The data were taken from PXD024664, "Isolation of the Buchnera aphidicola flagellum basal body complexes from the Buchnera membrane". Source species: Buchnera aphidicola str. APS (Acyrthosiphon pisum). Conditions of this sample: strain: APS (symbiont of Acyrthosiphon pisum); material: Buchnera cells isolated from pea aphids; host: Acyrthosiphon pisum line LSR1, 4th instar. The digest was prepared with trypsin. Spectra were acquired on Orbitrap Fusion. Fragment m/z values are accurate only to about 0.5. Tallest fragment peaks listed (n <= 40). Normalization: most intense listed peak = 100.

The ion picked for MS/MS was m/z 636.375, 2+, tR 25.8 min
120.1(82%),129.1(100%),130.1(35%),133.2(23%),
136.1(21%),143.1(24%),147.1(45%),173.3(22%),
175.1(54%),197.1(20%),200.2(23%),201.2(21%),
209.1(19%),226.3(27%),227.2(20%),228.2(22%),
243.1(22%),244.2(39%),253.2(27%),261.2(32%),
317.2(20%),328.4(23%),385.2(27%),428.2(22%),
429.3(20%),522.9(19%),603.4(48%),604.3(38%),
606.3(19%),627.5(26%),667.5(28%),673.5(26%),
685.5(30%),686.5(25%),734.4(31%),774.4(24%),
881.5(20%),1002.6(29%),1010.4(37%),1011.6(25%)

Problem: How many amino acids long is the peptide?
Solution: 11 amino acid residues.

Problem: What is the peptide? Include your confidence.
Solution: IRDLTSIQGIR
Confidence in the match: confident

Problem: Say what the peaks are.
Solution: y1 = 175.1 | b2-NH3 = 253.2 | b3 = 385.2 | precursor-H2O^2 = 627.5 | y6 = 673.5 | b6 = 686.5 | y7 = 774.4 | y9 = 1002.6

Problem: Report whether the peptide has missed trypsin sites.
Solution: Missed sites: 1, after R2.